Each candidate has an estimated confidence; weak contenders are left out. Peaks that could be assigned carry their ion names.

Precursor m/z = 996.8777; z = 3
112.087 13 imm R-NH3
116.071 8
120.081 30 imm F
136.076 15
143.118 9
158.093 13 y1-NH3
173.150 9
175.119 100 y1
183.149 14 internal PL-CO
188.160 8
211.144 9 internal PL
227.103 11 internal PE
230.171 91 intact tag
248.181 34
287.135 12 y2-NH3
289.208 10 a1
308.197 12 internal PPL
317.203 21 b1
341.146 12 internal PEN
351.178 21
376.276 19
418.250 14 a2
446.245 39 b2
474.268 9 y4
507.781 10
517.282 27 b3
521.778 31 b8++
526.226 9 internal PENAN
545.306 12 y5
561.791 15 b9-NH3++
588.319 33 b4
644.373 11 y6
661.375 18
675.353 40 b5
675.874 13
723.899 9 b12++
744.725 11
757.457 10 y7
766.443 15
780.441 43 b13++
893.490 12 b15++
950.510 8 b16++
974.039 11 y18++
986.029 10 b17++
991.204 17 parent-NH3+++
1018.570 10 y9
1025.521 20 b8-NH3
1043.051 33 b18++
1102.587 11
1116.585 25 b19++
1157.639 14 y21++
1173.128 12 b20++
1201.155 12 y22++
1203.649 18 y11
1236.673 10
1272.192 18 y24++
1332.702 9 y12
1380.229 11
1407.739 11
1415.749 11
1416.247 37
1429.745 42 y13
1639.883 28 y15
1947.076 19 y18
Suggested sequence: (tmt)-SEAASPNRPPLPLPENANFIVAAVER 99%
PTMs: a TMT 6/10/11-plex tag on the N-terminus | Formula: C130[13C]4H215N36[15N]O40 | Calculated mass: 2987.6032 Da | Precursor mass error: +2.7 ppm | Explained intensity: 77% | Cleavages seen: 19 of 25 | Source protein: PDZ/DHR/GLGF (Synpcc7942_1101, Q31P88) | Residues: 41-66 | Organism: Synechococcus elongatus | Observed mass: 2987.611 Da

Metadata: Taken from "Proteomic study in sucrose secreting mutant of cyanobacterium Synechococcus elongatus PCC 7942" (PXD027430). Sample source (organism): Synechococcus elongatus PCC 7942 = FACHB-805. The sample: strain: PCC 7942. Protein digestion was performed with trypsin. The mass spectrometer used for acquisition was Q Exactive HF.